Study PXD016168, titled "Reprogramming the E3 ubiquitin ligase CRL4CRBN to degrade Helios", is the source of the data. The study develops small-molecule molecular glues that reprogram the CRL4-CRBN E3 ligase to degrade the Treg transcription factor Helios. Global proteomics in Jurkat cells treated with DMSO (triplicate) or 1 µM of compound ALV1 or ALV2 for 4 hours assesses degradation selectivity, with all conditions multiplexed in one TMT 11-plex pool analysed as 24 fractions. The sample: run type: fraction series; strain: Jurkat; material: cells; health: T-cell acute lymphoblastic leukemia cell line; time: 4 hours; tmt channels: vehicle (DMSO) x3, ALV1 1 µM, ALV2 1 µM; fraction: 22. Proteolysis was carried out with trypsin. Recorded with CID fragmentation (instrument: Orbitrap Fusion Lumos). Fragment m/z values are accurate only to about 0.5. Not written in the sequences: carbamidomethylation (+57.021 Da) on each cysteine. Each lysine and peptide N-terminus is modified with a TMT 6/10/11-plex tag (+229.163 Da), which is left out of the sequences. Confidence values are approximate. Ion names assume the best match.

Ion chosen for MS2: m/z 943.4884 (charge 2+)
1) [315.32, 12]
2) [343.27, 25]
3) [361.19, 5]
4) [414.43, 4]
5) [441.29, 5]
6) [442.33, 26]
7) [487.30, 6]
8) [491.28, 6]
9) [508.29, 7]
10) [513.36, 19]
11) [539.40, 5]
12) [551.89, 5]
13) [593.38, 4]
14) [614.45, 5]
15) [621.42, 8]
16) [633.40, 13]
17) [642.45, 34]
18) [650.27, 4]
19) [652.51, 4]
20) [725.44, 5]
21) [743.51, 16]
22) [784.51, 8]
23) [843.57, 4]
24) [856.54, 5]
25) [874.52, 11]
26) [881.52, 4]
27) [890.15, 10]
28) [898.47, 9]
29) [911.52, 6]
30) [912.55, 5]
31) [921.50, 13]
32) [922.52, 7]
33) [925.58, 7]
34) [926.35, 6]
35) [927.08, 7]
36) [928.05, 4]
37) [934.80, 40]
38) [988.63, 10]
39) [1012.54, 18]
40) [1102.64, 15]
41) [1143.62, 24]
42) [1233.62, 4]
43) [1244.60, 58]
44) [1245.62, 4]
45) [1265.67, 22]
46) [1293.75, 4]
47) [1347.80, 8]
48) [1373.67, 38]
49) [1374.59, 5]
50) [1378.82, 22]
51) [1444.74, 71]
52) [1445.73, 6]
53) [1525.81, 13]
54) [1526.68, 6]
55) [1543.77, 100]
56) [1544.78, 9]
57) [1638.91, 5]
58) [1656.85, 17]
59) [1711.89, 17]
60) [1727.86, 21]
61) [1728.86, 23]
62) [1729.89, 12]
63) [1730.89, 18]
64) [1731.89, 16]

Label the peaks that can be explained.
mz,ion
361.19,y3
508.29,y4
621.42,y5
784.51,y6
898.47,y7
1012.54,y8
1143.62,y9
1244.60,y10
1373.67,y11
1444.74,y12
1543.77,y13
343.27,b1
442.33,b2
513.36,b3
642.45,b4
743.51,b5
874.52,b6
988.63,b7
1102.64,b8
1265.67,b9
1378.82,b10
1525.81,b11
1711.89,b13
491.28,y4-NH3
881.52,y7-NH3
725.44,b5-H2O
856.54,b6-H2O
315.32,a1
414.43,a2
614.45,a4
934.80,p-H2O++
1245.62,y10 isotope
1374.59,y11 isotope
1445.73,y12 isotope
1544.78,y13 isotope

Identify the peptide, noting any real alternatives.
IVAETMNNYLFGER
Posterior probability: 0.99